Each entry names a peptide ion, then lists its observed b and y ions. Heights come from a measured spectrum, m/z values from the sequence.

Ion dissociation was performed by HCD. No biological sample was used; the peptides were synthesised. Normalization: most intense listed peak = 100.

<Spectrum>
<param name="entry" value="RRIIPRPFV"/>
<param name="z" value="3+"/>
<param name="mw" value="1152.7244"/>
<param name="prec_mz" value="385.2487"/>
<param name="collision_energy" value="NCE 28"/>
<moz>118.086 157.108 213.650 265.155 270.192 308.184 313.210 318.719 362.207 396.769 499.319 518.309 518.830 615.361 728.445 841.529</moz>
<rel_int>26 25 6 7 30 7 4 2 15 13 6 5 3 100 13 11</rel_int>
<ion>"y1" "b2²⁺" "b3²⁺" "y2" "b4²⁺" "y5²⁺" "b2" "b5²⁺" "y3" "b6²⁺" "y8²⁺" "y4" "b8²⁺" "y5" "y6" "y7"</ion>
</Spectrum>

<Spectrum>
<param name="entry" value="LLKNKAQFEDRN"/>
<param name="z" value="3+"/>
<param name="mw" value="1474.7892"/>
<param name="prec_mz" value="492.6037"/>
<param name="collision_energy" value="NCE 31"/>
<moz>133.061 227.175 267.119 289.162 299.208 334.726 340.654 355.270 398.756 404.189 404.683 469.313 472.290 504.249 533.231 536.811 561.270 594.325 597.408 625.318 668.445 680.300 681.860 796.504 808.358 879.396 1007.490 1121.533</moz>
<rel_int>1 13 1 7 1 2 2 1 2 9 1 1 1 8 11 1 29 1 1 100 1 17 30 1 7 10 3 3</rel_int>
<ion>"y1" "b2" "y4²⁺" "y2" "b5²⁺" "b6²⁺" "y5²⁺" "b3" "b7²⁺" "y3" "y6²⁺" "b4" "b8²⁺" "y8²⁺" "y4" "b9²⁺" "y9²⁺" "b10²⁺" "b5" "y10²⁺" "b6" "y5" "y11²⁺" "b7" "y6" "y7" "y8" "y9"</ion>
</Spectrum>

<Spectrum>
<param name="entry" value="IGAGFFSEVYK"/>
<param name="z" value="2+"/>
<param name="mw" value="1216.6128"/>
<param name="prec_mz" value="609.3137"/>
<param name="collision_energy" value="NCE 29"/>
<moz>147.113 171.113 242.150 299.171 310.176 386.697 409.245 446.240 460.232 488.742 524.261 538.287 552.772 625.319 772.388 809.383 908.451 919.456 976.477 1047.515 1104.536</moz>
<rel_int>7 52 11 5 15 1 7 3 5 1 2 4 1 23 56 1 1 21 54 38 100</rel_int>
<ion>"y1" "b2" "b3" "b4" "y2" "y6²⁺" "y3" "b5" "y7²⁺" "y8²⁺" "y9²⁺" "y4" "y10²⁺" "y5" "y6" "b8" "b9" "y7" "y8" "y9" "y10"</ion>
</Spectrum>

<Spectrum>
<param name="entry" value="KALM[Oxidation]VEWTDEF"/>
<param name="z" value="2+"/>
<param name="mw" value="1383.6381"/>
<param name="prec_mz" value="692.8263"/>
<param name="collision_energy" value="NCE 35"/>
<moz>166.086 200.139 280.167 295.129 313.223 344.689 410.156 437.728 460.259 488.252 511.203 559.327 688.370 697.283 874.449 975.497 1090.524 1219.566</moz>
<rel_int>100 4 2 5 9 2 2 3 8 1 2 15 24 1 12 5 15 4</rel_int>
<ion>"y1" "b2" "b5²⁺" "y2" "b3" "b6²⁺" "y3" "b7²⁺" "b4" "b8²⁺" "y4" "b5" "b6" "y5" "b7" "b8" "b9" "b10"</ion>
</Spectrum>

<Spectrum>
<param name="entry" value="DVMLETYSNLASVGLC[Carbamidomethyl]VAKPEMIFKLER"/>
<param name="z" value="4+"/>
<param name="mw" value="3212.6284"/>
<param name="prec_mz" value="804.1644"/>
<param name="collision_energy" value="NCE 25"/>
<moz>175.119 215.103 346.143 417.246 459.227 468.770 540.958 545.341 581.818 588.270 597.660 630.683 645.866 659.694 681.384 683.373 689.317 692.409 721.067 730.918 759.082 788.092 810.934 842.447 852.381 867.476 876.129 895.986 919.143 945.521 956.838 989.037 1000.518 1024.555 1081.097 1138.119 1162.629 1166.540 1181.635 1263.166 1313.690 1378.212</moz>
<rel_int>6 83 96 2 31 2 2 2 11 16 7 5 10 10 10 12 8 4 7 7 9 29 21 26 3 8 31 70 24 31 14 79 6 100 25 17 15 3 37 13 6 2</rel_int>
<ion>"y1" "b2" "b3" "y3" "b4" "y7²⁺" "y13³⁺" "y4" "y9²⁺" "b5" "y15³⁺" "y16³⁺" "y10²⁺" "y17³⁺" "y11²⁺" "y18³⁺" "b6" "y5" "y19³⁺" "y12²⁺" "y20³⁺" "y21³⁺" "y13²⁺" "y22³⁺" "b7" "y14²⁺" "y23³⁺" "y15²⁺" "y24³⁺" "y16²⁺" "y25³⁺" "y17²⁺" "y26³⁺" "y18²⁺" "y19²⁺" "y20²⁺" "y9" "b10" "y21²⁺" "y22²⁺" "y23²⁺" "y24²⁺"</ion>
</Spectrum>

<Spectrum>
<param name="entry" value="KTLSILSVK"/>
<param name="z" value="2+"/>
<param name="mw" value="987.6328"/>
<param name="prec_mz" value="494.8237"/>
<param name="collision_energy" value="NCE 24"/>
<moz>147.113 230.150 246.181 333.213 343.234 421.771 430.266 446.297 543.350 559.381 646.413 656.434 743.466 759.497 842.535 860.545</moz>
<rel_int>16 12 4 7 3 1 1 6 3 4 19 3 4 46 21 100</rel_int>
<ion>"y1" "b2" "y2" "y3" "b3" "b8²⁺" "b4" "y4" "b5" "y5" "y6" "b6" "b7" "y7" "b8" "y8"</ion>
</Spectrum>

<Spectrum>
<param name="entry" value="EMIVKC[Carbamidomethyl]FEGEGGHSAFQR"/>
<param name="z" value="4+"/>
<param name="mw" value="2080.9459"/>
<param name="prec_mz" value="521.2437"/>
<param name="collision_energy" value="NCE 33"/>
<moz>175.119 261.090 303.178 373.191 401.701 430.212 450.246 494.733 523.244 537.244 570.267 587.765 607.962 608.315 661.300 741.315 745.374 802.395 805.362 859.417 988.460 1045.481 1174.524</moz>
<rel_int>25 14 11 31 8 49 19 7 90 56 28 27 10 100 28 50 18 8 22 35 4 16 9</rel_int>
<ion>"y1" "b2" "y2" "y6²⁺" "y7²⁺" "y8²⁺" "y3" "y9²⁺" "y10²⁺" "y14³⁺" "y15³⁺" "y11²⁺" "y16³⁺" "y5" "y12²⁺" "y13²⁺" "y6" "y7" "y14²⁺" "y8" "y9" "y10" "y11"</ion>
</Spectrum>

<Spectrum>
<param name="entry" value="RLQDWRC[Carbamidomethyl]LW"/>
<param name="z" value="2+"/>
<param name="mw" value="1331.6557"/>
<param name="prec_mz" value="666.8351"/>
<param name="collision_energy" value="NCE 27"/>
<moz>205.097 318.181 428.233 478.212 508.248 513.278 564.790 634.313 820.392 1176.562</moz>
<rel_int>22 2 7 3 9 100 11 4 95 4</rel_int>
<ion>"y1" "y2" "b6²⁺" "y3" "b7²⁺" "b4" "b8²⁺" "y4" "y5" "y8"</ion>
</Spectrum>

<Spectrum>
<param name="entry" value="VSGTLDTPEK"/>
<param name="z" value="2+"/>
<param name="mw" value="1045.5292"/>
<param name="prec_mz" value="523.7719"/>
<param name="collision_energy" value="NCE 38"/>
<moz>147.113 187.108 244.129 276.155 345.177 351.687 373.208 458.261 474.256 589.283 702.367 803.415 860.436 947.468</moz>
<rel_int>13 23 1 7 1 1 100 1 38 22 16 8 32 48</rel_int>
<ion>"y1" "b2" "b3" "y2" "b4" "y6²⁺" "y3" "b5" "y4" "y5" "y6" "y7" "y8" "y9"</ion>
</Spectrum>